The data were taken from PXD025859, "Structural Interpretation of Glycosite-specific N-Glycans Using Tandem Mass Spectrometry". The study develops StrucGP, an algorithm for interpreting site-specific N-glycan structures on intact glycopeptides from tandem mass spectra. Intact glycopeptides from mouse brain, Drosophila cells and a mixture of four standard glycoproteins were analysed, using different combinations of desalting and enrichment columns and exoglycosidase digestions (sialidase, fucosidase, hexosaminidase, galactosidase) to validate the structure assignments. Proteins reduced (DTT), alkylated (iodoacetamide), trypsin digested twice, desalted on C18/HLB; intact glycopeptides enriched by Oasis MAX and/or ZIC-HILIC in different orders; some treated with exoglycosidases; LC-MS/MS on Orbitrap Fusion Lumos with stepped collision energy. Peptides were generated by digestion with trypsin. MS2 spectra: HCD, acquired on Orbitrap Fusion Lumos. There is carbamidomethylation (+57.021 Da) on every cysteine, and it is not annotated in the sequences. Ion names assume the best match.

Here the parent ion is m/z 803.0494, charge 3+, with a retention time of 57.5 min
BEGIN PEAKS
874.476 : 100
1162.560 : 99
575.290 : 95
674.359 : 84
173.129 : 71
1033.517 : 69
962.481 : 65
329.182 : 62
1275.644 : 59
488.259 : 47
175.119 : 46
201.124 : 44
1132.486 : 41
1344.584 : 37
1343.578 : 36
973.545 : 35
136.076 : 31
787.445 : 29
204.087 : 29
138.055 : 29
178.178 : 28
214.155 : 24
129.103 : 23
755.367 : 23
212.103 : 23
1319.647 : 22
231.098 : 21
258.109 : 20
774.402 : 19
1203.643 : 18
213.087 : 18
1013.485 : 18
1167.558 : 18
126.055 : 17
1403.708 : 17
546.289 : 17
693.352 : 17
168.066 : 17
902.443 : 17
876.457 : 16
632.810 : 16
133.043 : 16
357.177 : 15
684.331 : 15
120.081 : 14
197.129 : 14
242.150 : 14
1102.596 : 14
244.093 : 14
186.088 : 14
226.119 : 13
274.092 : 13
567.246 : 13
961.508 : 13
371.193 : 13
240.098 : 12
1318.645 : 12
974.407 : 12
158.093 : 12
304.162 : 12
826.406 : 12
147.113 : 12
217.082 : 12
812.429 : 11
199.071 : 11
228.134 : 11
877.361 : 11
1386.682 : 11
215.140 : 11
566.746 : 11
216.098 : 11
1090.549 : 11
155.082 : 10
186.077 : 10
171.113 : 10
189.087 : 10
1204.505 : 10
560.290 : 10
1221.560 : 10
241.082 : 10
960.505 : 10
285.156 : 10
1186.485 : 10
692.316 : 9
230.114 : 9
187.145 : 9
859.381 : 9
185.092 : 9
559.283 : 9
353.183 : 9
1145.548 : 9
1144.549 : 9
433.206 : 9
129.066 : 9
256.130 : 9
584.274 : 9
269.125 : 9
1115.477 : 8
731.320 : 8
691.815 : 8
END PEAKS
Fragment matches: 175.119 [y1], 488.259 [y4], 575.290 [y5], 674.359 [y6], 787.445 [y7], 874.476 [y8], 973.545 [y9], 1102.596 [y10], 1203.643 [y11], 258.109 [b2], 357.177 [b3], 731.320 [b7], 859.381 [b8], 974.407 [b9], 1204.505 [b11], 158.093 [y1-NH3], 240.098 [b2-H2O], 241.082 [b2-NH3], 584.274 [b6-H2O], 1186.485 [b11-H2O], 230.114 [a2], 329.182 [a3]
Putative peptide: QEVSGTEQDTETEVSLVSGQQR
Match probability: 0.99
Molecular formula: C96H159N29O43 | Error: +4.9 ppm | Matched intensity: 31% | Backbone bonds with an ion: 14 of 21 | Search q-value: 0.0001 | Source protein: Ankyrin-1 (Ank1, Q02357) | Organism: Mus musculus
Looks chimeric with: TVQIEASTVEIEER (2+), giving 201.124 [b2], 304.162 [y2], 433.206 [y3], 546.289 [y4], 774.402 [y6], 962.481 [y8], 1033.517 [y9], 1162.560 [y10], 1275.644 [y11], 1403.708 [y12]